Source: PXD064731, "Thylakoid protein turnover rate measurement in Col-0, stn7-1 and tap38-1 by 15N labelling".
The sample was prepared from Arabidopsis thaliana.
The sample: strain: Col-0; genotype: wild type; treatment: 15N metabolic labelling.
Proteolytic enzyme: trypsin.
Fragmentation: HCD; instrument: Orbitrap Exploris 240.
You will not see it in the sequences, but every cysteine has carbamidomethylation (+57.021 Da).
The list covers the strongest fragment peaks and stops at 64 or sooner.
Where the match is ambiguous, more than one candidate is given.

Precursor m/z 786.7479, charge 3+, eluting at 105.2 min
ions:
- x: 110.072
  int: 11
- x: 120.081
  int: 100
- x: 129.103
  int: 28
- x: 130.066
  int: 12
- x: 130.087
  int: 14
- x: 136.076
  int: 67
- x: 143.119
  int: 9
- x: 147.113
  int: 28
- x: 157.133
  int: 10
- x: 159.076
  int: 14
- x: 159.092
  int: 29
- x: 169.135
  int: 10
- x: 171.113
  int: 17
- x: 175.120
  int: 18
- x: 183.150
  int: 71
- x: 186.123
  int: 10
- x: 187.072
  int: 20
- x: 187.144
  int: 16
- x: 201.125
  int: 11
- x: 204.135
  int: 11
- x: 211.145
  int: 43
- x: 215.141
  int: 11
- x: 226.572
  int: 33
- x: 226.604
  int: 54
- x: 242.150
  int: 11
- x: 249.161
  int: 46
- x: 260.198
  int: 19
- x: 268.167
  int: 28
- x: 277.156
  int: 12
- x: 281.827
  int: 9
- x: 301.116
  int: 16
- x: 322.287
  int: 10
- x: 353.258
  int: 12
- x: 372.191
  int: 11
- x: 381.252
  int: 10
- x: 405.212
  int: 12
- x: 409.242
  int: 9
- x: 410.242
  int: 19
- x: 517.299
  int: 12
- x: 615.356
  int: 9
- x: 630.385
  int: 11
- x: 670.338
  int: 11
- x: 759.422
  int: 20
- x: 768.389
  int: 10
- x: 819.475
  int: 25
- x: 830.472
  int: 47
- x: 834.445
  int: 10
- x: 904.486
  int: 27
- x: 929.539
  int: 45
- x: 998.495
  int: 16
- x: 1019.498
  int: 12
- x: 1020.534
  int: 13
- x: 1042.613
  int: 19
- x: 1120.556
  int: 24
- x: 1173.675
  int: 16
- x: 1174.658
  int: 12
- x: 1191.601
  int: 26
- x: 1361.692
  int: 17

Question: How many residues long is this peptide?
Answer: 21 amino acid residues.

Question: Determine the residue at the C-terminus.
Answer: It is lysine (K).

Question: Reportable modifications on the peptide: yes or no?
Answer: No modifications to list.

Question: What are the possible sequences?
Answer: GENVDDLLETVMLVAELQELK
Confidence in the match: very high, 99%

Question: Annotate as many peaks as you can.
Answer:
147.113 → y1
260.198 → y2
517.299 → y4
630.385 → y5
759.422 → y6
830.472 → y7
929.539 → y8
1042.613 → y9
1173.675 → y10
187.072 → b2
301.116 → b3
129.103 → y1-H2O
130.087 → y1-NH3
1020.534 → y18-H2O++
159.076 → a2

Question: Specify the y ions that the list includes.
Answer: y1, y2, y4, y5, y6, y7, y8, y9 and y10.

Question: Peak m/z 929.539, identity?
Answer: Identity of m/z 929.539: y8 - the last 8 residues (VAELQELK), charge 1+.